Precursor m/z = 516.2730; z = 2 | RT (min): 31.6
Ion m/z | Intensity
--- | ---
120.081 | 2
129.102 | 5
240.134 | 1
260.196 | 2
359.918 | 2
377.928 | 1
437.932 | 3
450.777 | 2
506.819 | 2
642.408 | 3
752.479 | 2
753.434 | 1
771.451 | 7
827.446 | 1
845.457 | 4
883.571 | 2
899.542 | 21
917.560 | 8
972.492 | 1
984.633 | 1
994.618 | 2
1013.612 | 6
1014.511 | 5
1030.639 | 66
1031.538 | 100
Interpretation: REGGARSLW
Est. probability: 60%
Precursor neutral mass: 1030.531 Da
Identified fragments:
- 827.446: b8
- 1031.538: precursor

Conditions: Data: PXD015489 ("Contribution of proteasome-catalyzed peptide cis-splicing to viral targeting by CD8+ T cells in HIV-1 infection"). Source species: Homo sapiens. The study asks whether proteasome-catalyzed peptide cis-splicing generates HLA class I-bound HIV-1 epitopes on infected cells. HLA-I peptides were immunoprecipitated from HIV-1-infected and uninfected human cell lines (C8166 T cells and CD4.221 single HLA allele transfectants) and sequenced de novo by LC-MS/MS to find spliced viral peptides. Sample conditions: strain: C8166; material: T cell line cells; treatment: uninfected; extract: HLA class I-bound peptides (W6/32 immunoprecipitation). Peptides analyzed as is, no protease digest. Spectrometer: Orbitrap Fusion Lumos.